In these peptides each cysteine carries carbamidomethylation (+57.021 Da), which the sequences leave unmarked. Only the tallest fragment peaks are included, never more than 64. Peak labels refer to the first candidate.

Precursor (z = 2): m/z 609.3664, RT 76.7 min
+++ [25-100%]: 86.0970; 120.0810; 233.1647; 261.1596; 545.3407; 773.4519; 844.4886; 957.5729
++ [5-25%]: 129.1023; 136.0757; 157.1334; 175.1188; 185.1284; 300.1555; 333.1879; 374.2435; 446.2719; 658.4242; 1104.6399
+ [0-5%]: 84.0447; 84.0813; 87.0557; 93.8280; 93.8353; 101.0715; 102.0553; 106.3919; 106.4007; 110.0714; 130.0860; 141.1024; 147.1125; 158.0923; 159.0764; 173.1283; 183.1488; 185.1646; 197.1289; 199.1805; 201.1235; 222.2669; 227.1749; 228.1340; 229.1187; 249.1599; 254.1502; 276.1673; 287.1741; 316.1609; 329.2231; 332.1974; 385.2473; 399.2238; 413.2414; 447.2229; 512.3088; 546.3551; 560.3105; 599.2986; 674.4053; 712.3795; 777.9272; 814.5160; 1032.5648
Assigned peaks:
Imm-L/I 86.0970
Imm-F 120.0810
internal-LA-CO 157.1334
y_1-NH3+ 158.0923
internal-GT 159.0764
y_1+ 175.1188
internal-LA 185.1284
internal-DI-CO 201.1235
internal-DI 229.1187
a_2+ 233.1647
b_2+ 261.1596
y_2+ 276.1673
internal-LAD 300.1555
y_3-NH3+ 316.1609
internal-FLA 332.1974
y_3+ 333.1879
b_3+ 374.2435
internal-ADIV 399.2238
internal-LADI 413.2414
y_4+ 446.2719
internal-FLAD 447.2229
y_5+ 545.3407
b_5+ 560.3105
y_6+ 658.4242
y_7+ 773.4519
y_8+ 844.4886
y_9+ 957.5729
y_10+ 1104.6399
Peptide candidates: {"LFLADIVLGTR": "almost certain, 99%"}
Formula: C57H96N14O15
Calculated mass: 1216.7180 Da
Explained intensity: 88%
Cleavages seen: 10 of 10
Protein match: Carboxylic ester hydrolase (PSYICH_LOCUS2120, A0A9P0CIA8)
Position in protein: 408-418
Precursor neutral mass: 1216.718 Da
Residues the ladder does not order: none

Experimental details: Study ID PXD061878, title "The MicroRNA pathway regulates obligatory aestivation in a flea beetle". The sample was obtained from Psylliodes chrysocephalus. Recorded for this sample: material: whole body, adult females (pool of 4). Proteins were digested with trypsin. Acquisition details: instrument Q Exactive, fragmentation HCD.